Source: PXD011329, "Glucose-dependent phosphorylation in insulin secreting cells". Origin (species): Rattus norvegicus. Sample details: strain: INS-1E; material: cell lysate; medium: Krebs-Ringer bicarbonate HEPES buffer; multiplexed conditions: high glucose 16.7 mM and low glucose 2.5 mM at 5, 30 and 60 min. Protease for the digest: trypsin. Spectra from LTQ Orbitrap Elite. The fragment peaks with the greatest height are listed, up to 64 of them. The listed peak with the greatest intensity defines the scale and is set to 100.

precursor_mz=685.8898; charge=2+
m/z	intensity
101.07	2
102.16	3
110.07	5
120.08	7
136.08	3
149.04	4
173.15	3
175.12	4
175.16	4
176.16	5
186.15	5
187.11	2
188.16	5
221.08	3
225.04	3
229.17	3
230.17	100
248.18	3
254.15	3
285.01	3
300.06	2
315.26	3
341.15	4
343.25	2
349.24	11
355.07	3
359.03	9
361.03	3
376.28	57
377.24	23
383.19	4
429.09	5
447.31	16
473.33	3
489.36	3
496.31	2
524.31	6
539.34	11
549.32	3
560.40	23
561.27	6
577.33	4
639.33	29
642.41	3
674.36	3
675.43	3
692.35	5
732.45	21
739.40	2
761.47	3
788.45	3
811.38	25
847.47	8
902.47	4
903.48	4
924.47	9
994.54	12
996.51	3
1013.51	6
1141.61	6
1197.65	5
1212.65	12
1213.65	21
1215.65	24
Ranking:
  [TMT6plex]-FFDGDLAK[TMT6plex] (prob. 99%)
PTMs: a TMT 6/10/11-plex tag on the N-terminus and a TMT 6/10/11-plex tag on K8 | Theoretical neutral mass: 1369.7647 Da | Explained intensity: 60%
Peak identities: 120.08 -> imm(F), 230.17 -> tag ion, 349.24 -> a1, 376.28 -> y1, 377.24 -> b1, 447.31 -> y2, 496.31 -> a2, 524.31 -> b2, 560.40 -> y3, 639.33 -> b3, 675.43 -> y4, 732.45 -> y5, 811.38 -> b5, 847.47 -> y6, 924.47 -> b6, 994.54 -> y7